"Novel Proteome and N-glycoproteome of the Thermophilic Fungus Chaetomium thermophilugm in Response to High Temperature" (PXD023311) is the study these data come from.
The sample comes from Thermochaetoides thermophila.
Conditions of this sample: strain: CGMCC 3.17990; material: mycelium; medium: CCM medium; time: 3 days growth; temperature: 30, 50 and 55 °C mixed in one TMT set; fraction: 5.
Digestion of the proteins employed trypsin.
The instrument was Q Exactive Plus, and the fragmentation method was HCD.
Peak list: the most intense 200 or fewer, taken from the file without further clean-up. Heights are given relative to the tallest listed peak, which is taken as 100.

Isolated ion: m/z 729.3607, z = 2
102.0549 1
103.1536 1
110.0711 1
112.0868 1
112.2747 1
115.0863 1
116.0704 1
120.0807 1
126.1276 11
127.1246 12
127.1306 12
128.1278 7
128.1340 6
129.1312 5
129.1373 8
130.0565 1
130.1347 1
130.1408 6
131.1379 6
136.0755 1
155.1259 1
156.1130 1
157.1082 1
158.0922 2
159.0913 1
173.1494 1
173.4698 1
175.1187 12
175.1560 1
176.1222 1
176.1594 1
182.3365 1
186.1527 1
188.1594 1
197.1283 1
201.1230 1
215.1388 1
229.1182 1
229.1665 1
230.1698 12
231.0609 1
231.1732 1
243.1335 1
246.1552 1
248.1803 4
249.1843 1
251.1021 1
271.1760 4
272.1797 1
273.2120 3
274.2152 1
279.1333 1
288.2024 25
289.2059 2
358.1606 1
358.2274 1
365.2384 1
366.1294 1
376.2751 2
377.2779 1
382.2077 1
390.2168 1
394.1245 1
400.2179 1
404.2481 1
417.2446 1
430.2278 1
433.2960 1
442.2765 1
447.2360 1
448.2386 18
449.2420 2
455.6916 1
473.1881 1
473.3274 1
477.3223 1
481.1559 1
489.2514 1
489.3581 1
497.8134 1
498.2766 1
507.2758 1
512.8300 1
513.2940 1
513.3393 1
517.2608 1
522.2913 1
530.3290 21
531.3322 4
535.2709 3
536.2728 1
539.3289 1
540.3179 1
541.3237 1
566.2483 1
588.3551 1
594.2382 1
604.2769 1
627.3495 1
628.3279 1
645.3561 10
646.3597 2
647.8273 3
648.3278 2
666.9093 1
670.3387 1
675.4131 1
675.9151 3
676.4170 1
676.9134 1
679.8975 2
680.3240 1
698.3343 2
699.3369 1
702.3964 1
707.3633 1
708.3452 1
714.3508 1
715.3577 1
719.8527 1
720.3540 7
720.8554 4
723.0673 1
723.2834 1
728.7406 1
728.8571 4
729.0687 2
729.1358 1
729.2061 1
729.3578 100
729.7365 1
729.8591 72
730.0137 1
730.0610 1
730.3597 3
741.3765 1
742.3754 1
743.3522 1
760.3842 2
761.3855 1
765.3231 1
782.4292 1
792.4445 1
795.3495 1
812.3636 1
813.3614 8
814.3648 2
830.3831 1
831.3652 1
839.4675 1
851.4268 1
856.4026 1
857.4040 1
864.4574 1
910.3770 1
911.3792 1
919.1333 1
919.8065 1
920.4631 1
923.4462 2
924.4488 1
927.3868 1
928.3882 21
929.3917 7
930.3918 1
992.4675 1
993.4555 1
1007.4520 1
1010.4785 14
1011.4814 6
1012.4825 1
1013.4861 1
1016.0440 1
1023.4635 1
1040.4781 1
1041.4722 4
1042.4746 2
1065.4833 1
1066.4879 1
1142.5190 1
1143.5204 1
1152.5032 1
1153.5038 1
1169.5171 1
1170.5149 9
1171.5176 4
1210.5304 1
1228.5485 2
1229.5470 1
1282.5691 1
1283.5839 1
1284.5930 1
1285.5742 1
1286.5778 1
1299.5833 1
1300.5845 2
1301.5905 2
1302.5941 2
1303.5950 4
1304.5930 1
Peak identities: 175.12 is y1; 288.20 is y2; 417.24 is y3; 530.33 is y4; 645.36 is y5; 760.38 is y6; 923.45 is y7; 1010.48 is y8; 448.24 is b1; 535.27 is b2; 698.33 is b3; 813.36 is b4; 928.39 is b5; 1041.47 is b6; 1170.51 is b7; 157.11 is y1-18; 158.09 is y1-17; 271.18 is y2-17; 400.22 is y3-17; 627.35 is y5-18; 628.33 is y5-17; 743.35 is y6-17; 992.47 is y8-18; 993.46 is y8-17; 517.26 is b2-18; 680.32 is b3-18; 795.35 is b4-18; 910.38 is b5-18; 1023.46 is b6-18; 1152.50 is b7-18; 507.28 is a2; 670.34 is a3; 1142.52 is a7; 720.35 is p-18^2; 729.36 is p^2; 201.12 is internal DI-28; 215.14 is internal IE-28; 229.12 is internal DI; 231.06 is internal DD; 243.13 is internal IE; 251.10 is internal SY; 358.16 is internal DIE; 366.13 is internal SYD; 394.12 is internal YDD; 473.19 is internal DDIE; 481.16 is internal SYDD; 102.05 is imm. E; 112.09 is imm. R-17; 136.08 is imm. Y; 159.09 is imm. W; 230.17 is whole tag; 126.13 is tag reporter; 127.12 is tag reporter; 127.13 is tag reporter; 128.13 is tag reporter; 128.13 is tag reporter; 129.13 is tag reporter; 129.14 is tag reporter; 130.13 is tag reporter; 130.14 is tag reporter; 131.14 is tag reporter; 176.12 is y1 iso1; 231.17 is whole tag iso1; 272.18 is y2-17 iso1; 289.21 is y2 iso1; 449.24 is b1 iso1; 531.33 is y4 iso1; 536.27 is b2 iso1; 646.36 is y5 iso1; 699.34 is b3 iso1; 720.86 is p-18^2 iso1; 729.86 is p^2 iso1; 730.36 is p^2 iso2; 761.39 is y6 iso1; 814.36 is b4 iso1; 911.38 is b5-18 iso1; 924.45 is y7 iso1; 929.39 is b5 iso1; 930.39 is b5 iso2; 1011.48 is y8 iso1; 1012.48 is y8 iso2; 1013.49 is y8 iso3; 1042.47 is b6 iso1; 1143.52 is a7 iso1; 1153.50 is b7-18 iso1; 1171.52 is b7 iso1
Peptide: (+229.16)-W(+31.99)SYDDIEIR
Match probability: 0.90
PTMs: a TMT 6/10/11-plex tag on the N-terminus and dioxidation on W1; Mass error: +2.1 ppm; Backbone bonds with an ion: 8 of 8; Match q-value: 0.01; Residues the ladder does not order: none